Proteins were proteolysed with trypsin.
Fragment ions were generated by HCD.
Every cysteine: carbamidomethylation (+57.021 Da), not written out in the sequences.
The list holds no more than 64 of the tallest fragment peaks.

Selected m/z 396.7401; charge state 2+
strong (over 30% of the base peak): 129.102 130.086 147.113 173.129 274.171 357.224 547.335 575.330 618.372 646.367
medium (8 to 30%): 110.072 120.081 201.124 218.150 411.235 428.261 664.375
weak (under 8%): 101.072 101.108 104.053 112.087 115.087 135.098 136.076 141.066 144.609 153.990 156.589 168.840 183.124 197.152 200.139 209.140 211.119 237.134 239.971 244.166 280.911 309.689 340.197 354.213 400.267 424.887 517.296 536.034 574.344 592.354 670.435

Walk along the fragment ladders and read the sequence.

The precursor is at m/z 396.7401, its charge is 2+, and its neutral mass is 791.466 Da.

y series, C-terminal end first, starting from the mass of water plus a proton (19.018):
y1 147.113: +128.095 = K
y2 218.150: +71.037 = A
y? 592.354: +374.204 = residues left unassigned
Gap between the last y ion and the whole peptide (MH+): 200.12 = a gap (could be L/I + S, or T + V, in either order)

b ions read from the N-terminal end; the starting point is a proton (1.007):
b2 201.124: +200.117 = a gap (could be L/I + S, or T + V, in either order)
b3 357.224: +156.100 = R
b4 428.261: +71.037 = A
b5 575.330: +147.069 = F
b6 646.367: +71.037 = A
The last b ion falls 128.10 short of MH+ minus water, which corresponds to K

These steps get as far as <200.117>RAFAK, leaving the gaps open.

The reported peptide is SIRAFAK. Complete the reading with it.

The gap of 200.117 is SI, calculated 200.116.
The whole peptide comes to 791.465 Da, against 791.466 measured.

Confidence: good, 95%
Ion assignments:
ion	m/z
immonium K	101.11
immonium R-NH3	112.09
immonium F	120.08
y(1)-H2O	129.10
y(1)-NH3	130.09
y(1)	147.11
a(2)	173.13
y(2)-H2O	200.14
b(2)	201.12
y(2)	218.15
b(3)-NH3	340.20
b(3)	357.22
a(4)	400.27
b(4)-NH3	411.24
b(4)	428.26
a(5)	547.34
b(5)	575.33
y(5)	592.35
a(6)	618.37
b(6)	646.37